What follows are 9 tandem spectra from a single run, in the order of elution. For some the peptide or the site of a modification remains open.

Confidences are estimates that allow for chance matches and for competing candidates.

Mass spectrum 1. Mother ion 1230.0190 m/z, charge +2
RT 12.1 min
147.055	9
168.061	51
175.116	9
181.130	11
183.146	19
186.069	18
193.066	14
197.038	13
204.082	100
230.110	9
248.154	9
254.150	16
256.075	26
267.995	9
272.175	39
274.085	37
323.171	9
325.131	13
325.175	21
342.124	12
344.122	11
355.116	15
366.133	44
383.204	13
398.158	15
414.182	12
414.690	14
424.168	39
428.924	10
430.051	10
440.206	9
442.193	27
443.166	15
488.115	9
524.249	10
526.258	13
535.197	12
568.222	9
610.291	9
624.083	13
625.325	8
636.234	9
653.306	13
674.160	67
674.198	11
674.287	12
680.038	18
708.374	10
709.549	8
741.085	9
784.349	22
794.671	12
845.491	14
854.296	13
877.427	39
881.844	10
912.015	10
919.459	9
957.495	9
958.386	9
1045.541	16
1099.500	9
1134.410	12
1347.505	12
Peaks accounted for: y1 +R (175.116) | y5 (610.291) | y7 +SS (784.349) | y8 +C[+71.0371] (958.386) | y11 +SQC[+71.0371] (1347.505) | y11++ (674.287) | b3-NH3 (342.124) | b4-H2O (442.193) | b4-NH3 (443.166) | b6-NH3 (653.306) | a2 (230.110)
Candidates, best first:
1) QETTPINDNVSQC[+71.0371]C[+71.0371]SSSYANR	fairly confident

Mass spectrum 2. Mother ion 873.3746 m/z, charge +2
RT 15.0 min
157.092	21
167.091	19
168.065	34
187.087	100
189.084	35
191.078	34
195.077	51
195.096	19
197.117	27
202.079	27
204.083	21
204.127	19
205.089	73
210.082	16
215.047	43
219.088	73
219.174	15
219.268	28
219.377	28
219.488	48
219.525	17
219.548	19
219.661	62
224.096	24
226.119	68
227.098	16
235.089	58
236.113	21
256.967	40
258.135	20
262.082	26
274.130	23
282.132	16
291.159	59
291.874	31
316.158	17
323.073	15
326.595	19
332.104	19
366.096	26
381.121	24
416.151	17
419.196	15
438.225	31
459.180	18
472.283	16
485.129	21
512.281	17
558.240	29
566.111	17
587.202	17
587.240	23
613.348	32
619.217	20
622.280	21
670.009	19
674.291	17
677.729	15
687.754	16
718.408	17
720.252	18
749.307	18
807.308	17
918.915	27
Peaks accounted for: y2 +GK (204.127) | y3 +S (291.159) | y4 +F (438.225) | y3-NH3 (274.130) | b3-H2O (332.104) | a2 (235.089)
Candidates, best first:
1) MMSNLC[+71.0371]SQQDVFSGK	tentative

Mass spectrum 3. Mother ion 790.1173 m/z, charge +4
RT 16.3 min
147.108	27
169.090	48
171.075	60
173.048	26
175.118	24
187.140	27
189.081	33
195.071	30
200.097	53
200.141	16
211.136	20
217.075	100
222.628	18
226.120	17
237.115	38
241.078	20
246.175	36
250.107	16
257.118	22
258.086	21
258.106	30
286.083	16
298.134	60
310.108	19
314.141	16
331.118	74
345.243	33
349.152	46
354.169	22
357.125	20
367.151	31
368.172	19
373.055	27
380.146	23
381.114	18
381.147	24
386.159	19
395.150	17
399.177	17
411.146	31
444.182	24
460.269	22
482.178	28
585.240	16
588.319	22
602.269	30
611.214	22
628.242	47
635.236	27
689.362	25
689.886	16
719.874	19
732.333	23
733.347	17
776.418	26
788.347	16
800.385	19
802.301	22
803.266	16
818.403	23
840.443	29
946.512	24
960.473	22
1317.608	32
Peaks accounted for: y1 +K (147.108) | y2 +V (246.175) | y3 +V (345.243) | y4 +D (460.269) | y5 +Q (588.319) | y6 +T (689.362) | y7 +E (818.403) | y8 +K (946.512) | y12++ (719.874) | y13++ +L (776.418) | y14++ +Q (840.443) | b2 +TD (217.075) | b3 +N (331.118) | b6 +PAE (628.242) | b7 +C[+71.0371] (802.301) | y7-H2O (800.385) | y16-NH3++ (960.473) | b4-NH3 (411.146) | b5-NH3 (482.178) | b6-NH3 (611.214) | a2 (189.081) | internal-ANA (257.118) | internal-PAE (298.134) | internal-NAQ (314.141) | internal-QEQ (386.159) | internal-PAEC[+71.0371]Y (635.236)
Candidates, best first:
1) TDNPAEC[+71.0371]YANAQEQLNQHIKETQDVVK	fairly confident

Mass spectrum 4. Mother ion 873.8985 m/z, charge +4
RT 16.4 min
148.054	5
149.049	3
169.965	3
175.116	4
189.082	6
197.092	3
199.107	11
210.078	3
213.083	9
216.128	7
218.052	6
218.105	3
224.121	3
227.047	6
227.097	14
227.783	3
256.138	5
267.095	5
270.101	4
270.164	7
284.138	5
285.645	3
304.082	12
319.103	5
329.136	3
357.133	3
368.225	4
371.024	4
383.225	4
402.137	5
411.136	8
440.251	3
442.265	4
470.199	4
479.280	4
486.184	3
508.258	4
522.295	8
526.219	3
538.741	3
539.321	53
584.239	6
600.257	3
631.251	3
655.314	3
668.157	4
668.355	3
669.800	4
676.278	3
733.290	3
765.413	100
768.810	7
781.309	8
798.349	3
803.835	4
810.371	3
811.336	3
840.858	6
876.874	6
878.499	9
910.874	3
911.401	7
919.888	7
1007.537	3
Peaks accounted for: y1 +R (175.116) | y4 +GPL (442.265) | y5 +P (539.321) | y5++ (270.164) | y6 +E (668.355) | y7 +P (765.413) | y8 +I (878.499) | y9 +E (1007.537) | b2 +SK (216.128) | b14++ (840.858) | b16++ +AS (919.888) | y3-NH3 (368.225) | y5-NH3 (522.295) | b2-NH3 (199.107) | b16-H2O++ (910.874) | b16-NH3++ (911.401) | internal-PE (227.097) | internal-PW-CO (256.138) | internal-PW (284.138) | internal-C[+71.0371]SG (319.103) | internal-PWGE (470.199) | internal-PWGEN (584.239)
Candidates, best first:
1) SKPWGENIC[+71.0371]NHVEDASVEC[+71.0371]SGTEIPEPGPLR	fairly confident

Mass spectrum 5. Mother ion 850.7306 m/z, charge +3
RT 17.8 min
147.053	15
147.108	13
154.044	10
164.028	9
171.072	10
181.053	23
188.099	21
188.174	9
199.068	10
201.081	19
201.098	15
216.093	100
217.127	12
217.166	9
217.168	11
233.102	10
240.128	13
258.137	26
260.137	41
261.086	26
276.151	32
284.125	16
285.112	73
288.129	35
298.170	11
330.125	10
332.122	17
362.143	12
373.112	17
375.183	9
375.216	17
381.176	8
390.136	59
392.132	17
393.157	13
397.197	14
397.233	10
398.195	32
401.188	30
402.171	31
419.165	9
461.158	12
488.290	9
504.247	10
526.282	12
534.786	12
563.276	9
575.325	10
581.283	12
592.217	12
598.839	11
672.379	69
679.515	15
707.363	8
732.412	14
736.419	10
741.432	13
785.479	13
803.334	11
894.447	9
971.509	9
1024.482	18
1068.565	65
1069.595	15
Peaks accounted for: y1 +K (147.108) | y2 +E (276.151) | y3 +V (375.216) | y4 +L (488.290) | y5 +S (575.325) | y6 +P (672.379) | y7 +L (785.479) | y9 +AD (971.509) | y10 +P (1068.565) | y10++ (534.786) | y11++ +K (598.839) | y16++ (894.447) | y18++ +ME (1024.482) | b2 +SQ (216.093) | b3 +C[+71.0371] (390.136) | y2-H2O (258.137) | y10-NH3++ (526.282) | b2-NH3 (199.068) | b3-NH3 (373.112) | a2 (188.099) | a3 (362.143) | internal-EA (201.081) | internal-C[+71.0371]I-CO (260.137) | internal-ME (261.086) | internal-C[+71.0371]I (288.129) | internal-LPS (298.170) | internal-EAE (330.125) | internal-MEA (332.122) | internal-EFD (392.132) | internal-PADL (397.197) | internal-PSLV (397.233) | internal-C[+71.0371]IM (419.165) | internal-MEAE (461.158) | internal-PADLPS (581.283)
Candidates, best first:
1) SQC[+71.0371]IMEAEFDEKPADLPSLVEK	fairly confident

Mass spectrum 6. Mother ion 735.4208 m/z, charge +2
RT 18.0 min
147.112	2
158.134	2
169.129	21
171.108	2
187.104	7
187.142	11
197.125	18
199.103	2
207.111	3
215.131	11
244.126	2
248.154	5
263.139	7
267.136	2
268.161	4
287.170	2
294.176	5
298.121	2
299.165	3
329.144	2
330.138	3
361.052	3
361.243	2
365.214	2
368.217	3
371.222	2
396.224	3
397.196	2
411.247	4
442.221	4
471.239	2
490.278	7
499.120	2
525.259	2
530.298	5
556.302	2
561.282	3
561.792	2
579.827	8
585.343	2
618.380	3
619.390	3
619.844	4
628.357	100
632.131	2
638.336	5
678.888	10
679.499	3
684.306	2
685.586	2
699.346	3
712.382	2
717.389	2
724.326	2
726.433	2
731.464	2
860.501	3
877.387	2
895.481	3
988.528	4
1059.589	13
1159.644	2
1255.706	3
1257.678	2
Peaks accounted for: y1 +K (147.112) | y2 +T (248.154) | y3 +L (361.243) | y4 +E (490.278) | y5 +K (618.380) | y6 +L (731.464) | y7 +E (860.501) | y8 +Q (988.528) | y9 +A (1059.589) | y9++ (530.298) | y10++ +V (579.827) | y11 +P (1255.706) | y11++ (628.357) | y12++ +T (678.888) | b2 +LT (215.131) | b4 +PV (411.247) | y11-NH3++ (619.844) | b2-H2O (197.125) | b3-H2O (294.176) | a2 (187.142) | precursor-H2O++ (726.433) | internal-VA (171.108) | internal-TP (199.103) | internal-PVA (268.161) | internal-VAQ (299.165) | internal-AQE (329.144) | internal-ELK (371.222) | internal-PVAQ (396.224) | internal-AQEL (442.221) | internal-PVAQE (525.259) | internal-PVAQEL (638.336)
Candidates, best first:
1) LTPVAQELKELTK	confident
Formula: C66H116N16O21
Precursor mass error: -15.7 ppm
Explained intensity: 71%

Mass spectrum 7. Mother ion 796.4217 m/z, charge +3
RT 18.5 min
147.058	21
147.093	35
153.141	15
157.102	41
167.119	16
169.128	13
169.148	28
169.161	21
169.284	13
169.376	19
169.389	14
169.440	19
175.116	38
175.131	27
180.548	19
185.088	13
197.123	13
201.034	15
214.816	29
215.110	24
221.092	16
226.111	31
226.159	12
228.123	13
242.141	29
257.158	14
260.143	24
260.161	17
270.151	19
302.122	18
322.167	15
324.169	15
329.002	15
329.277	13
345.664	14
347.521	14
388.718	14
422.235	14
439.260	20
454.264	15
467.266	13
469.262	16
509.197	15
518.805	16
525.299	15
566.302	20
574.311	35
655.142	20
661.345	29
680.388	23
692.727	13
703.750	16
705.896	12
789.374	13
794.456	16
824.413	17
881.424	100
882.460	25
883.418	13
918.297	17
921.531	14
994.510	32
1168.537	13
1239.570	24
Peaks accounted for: y1 +R (175.116) | y5 (574.311) | y6 +S (661.345) | y7 +Y (824.413) | y8 +G (881.424) | y9 +L (994.510) | y10 +C[+71.0371] (1168.537) | y11 +A (1239.570) | b2 +IQ (242.141) | b6 (680.388) | b8 +LQ (921.531) | b9++ +Q (525.299) | y1-H2O (157.102) | y6-H2O++ (322.167) | y14-NH3++ (789.374) | b4-NH3 (467.266) | b7-NH3++ (388.718) | b10-NH3++ (566.302) | internal-KNPV (439.260) | internal-VLQQ (469.262)
Candidates, best first:
1) IQKNPVLQQVAC[+71.0371]LGYSSVVNR	fairly confident

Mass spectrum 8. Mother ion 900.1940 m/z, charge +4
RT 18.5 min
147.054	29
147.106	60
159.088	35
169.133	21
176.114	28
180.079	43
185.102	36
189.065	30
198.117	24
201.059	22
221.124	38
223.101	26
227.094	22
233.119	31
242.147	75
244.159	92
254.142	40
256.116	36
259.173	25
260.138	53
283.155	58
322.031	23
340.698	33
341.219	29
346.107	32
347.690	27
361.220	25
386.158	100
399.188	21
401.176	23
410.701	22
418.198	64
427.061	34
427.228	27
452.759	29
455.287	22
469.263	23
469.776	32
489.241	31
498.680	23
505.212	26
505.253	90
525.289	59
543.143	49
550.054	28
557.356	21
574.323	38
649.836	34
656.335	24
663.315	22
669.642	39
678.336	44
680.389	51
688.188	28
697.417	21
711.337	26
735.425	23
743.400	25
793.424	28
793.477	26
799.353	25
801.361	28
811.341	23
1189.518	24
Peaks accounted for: y1 +K (147.106) | y2 +P (244.159) | y3 +C[+71.0371] (418.198) | y4 +A (489.241) | b2 +IQ (242.147) | b6 (680.389) | b6++ (340.698) | b7 +L (793.477) | b9++ +QQ (525.289) | y3-NH3 (401.176) | b8-NH3++ (452.759) | internal-VLQQ (469.263)
Candidates, best first:
1) IQKNPVLQQVAC[+71.0371]LGYSSVVNRYC[+71.0371]SQTSAC[+71.0371]PK	tentative

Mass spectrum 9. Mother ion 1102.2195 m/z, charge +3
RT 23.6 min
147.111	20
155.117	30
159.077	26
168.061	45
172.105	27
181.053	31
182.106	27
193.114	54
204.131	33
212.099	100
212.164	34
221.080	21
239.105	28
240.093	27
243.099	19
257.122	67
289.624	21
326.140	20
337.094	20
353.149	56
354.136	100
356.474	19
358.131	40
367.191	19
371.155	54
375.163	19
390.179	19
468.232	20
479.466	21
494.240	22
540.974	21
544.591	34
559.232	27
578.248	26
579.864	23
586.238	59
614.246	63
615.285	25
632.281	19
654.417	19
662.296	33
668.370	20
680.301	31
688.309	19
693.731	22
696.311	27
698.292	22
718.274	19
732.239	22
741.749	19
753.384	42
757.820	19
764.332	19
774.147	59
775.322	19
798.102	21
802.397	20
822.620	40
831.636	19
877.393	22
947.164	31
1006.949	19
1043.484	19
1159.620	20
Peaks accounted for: y1 +K (147.111) | y2 +G (204.131) | y3 +Y (367.191) | y7 (753.384) | b2 +QQ (257.122) | b3 +N (371.155) | b4 +P (468.232) | b6 +YG (688.309) | b2-H2O (239.105) | b2-NH3 (240.093) | b3-H2O (353.149) | b3-NH3 (354.136) | b5-NH3 (614.246) | internal-NPY (375.163)
Candidates, best first:
1) QQNPYGGFASTQDTVVALQALAKYATLTYGK	fairly confident
Formula: C149H230N38O47
Precursor mass error: -12.4 ppm
Explained intensity: 29%

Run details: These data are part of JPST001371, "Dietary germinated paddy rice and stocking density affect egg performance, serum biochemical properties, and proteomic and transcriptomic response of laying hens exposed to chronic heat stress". The sample originates from Gallus gallus. Laying hens under chronic cyclic heat stress were raised at low or high stocking density and fed diets with 0, 74 or 148 g/kg germinated paddy rice in a 2 × 3 factorial design. Serum was sampled at 0, 7 and 14 weeks and analysed by shotgun proteomics to find proteins responding to density and diet. Conditions of this sample: strain: Hy-line Brown; material: serum; heat stress: chronic cyclic 27-35 °C; method: nanoLC-MS/MS Q-TOF positive mode. The proteins underwent trypsin digestion.